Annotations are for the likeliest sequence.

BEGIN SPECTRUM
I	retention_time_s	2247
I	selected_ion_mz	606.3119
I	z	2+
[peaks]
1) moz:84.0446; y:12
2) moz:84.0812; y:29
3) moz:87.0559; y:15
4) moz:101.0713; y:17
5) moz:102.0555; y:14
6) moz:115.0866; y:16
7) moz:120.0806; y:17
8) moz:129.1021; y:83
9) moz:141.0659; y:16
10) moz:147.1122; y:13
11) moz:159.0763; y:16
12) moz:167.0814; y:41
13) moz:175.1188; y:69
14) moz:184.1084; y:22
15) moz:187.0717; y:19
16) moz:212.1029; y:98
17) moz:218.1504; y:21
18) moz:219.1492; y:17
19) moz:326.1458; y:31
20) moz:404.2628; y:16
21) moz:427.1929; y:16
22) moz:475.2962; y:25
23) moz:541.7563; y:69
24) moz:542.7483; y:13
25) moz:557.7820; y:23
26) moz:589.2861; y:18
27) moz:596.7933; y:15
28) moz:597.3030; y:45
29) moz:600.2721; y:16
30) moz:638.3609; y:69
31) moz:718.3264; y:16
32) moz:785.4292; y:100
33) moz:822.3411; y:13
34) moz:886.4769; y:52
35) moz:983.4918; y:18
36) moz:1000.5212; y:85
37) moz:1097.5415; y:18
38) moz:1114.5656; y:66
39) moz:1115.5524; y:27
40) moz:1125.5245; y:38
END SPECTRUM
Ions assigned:
imm(K-NH3): 84.0812
imm(N): 87.0559
imm(F): 120.0806
y1: 175.1188
a2: 184.1084
b2: 212.1029
b3: 326.1458
y3: 404.2628
b4: 427.1929
y4: 475.2962
y9(2+): 557.7820
p-H2O(2+): 597.3030
y5: 638.3609
y6: 785.4292
y7: 886.4769
y8-NH3: 983.4918
y8: 1000.5212
y9-NH3: 1097.5415
y9: 1114.5656
Ranking:
* PNNTFYATKR (prob. 99%)
Elemental formula: C54H82N16O16 | Precursor mass error: -0.2 ppm | Explained intensity: 61% | Bonds covered: 8 of 9 | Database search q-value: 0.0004

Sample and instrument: Species listed for the study: Homo sapiens and Mus musculus. Digested with trypsin. The peptides were measured on Q Exactive.